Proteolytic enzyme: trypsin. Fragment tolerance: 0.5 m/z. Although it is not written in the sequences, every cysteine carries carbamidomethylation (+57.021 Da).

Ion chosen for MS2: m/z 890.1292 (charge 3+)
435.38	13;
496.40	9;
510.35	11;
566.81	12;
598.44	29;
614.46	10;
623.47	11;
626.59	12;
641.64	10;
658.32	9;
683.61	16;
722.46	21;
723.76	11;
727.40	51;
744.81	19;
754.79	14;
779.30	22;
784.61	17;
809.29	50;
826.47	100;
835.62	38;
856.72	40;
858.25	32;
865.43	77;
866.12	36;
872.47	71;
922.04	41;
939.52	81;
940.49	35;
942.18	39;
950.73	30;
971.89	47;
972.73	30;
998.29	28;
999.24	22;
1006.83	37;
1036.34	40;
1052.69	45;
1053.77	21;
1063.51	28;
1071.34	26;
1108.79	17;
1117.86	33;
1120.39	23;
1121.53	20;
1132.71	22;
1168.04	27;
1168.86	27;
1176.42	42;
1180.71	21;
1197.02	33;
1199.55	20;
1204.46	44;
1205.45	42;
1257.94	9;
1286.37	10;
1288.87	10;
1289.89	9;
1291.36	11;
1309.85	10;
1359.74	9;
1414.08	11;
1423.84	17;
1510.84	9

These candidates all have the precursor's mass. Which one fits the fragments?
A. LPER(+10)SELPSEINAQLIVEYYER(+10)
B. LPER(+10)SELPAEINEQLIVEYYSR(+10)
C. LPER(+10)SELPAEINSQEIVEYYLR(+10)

B fits best. Matches among the b and y ions: 5 for A, 23 for B and 9 for C.

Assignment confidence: very high
Assigned peaks: y3+ 435.38, y4+ 598.44, y5+ 727.40, y6+ 826.47, y7+ 939.52, y8+ 1052.69, y9+ 1180.71, y10+ 1309.85, y11+ 1423.84, b6+ 722.46, b7+ 835.62, b10+ 1132.71, b10++ 566.81, b11++ 623.47, b12+ 1359.74, b14++ 809.29, b15++ 865.43, b16++ 922.04, b17++ 971.89, b18++ 1036.34, b19++ 1117.86, b20++ 1199.55, b11-H2O++ 614.46, b15-H2O++ 856.72, b19-H2O++ 1108.79, y7+ 13C 940.49, y8+ 13C 1053.77